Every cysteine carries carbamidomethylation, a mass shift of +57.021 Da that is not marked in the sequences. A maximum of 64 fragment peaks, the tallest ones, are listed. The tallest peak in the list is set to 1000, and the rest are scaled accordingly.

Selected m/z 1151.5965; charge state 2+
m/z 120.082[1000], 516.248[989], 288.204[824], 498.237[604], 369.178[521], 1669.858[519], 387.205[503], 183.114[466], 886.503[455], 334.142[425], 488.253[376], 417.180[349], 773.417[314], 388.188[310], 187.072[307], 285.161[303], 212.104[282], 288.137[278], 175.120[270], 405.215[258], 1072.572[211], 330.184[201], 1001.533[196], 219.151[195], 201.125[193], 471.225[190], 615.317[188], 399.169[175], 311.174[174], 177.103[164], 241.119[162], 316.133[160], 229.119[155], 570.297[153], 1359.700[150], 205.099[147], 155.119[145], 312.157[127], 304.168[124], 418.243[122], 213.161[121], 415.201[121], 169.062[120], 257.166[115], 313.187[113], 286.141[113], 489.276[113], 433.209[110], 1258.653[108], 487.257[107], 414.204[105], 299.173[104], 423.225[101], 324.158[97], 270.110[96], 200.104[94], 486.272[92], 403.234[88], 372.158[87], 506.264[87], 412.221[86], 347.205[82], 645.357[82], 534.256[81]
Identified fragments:
mz,ion
175.120,y(1)
288.204,y(2)
403.234,y(3)
645.357,y(5)
773.417,y(7)
886.503,y(8)
1001.533,y(9)
1072.572,y(10)
1258.653,y(11)
1359.700,y(12)
1669.858,y(15)
187.072,b(2)
334.142,b(3)
433.209,b(4)
534.256,b(5)
169.062,b(2)-18
316.133,b(3)-18
415.201,b(4)-18
516.248,b(5)-18
615.317,b(6)-18
405.215,a(4)
506.264,a(5)
177.103,internal GF-28
183.114,internal VT-18
201.125,internal VT
205.099,internal GF
212.104,internal PN
229.119,internal DI
286.141,internal DIG
288.137,internal TW
304.168,internal GFV
311.174,internal VPN
387.205,internal VTW
412.221,internal TVPN
120.082,immonium F
Assignment: EGFVTVPNVTWADIGALEDIR
Estimated probability: 0.99
PTMs: none | Chemical formula: C104H160N26O33 | Theoretical neutral mass: 2301.1641 Da | Intensity explained: 65% | Cleavages seen: 15 of 20 | Protein match: Nuclear valosin-containing protein-like (NVL, O15381) | Position in protein: 570-590 | Protein's organism: Homo sapiens | Order not shown by the fragments: E1-G2, P7-V9, G15-A16, L17-E18

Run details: Sample origin: Homo sapiens. Digestion was done with trypsin. Ions fragmented via HCD.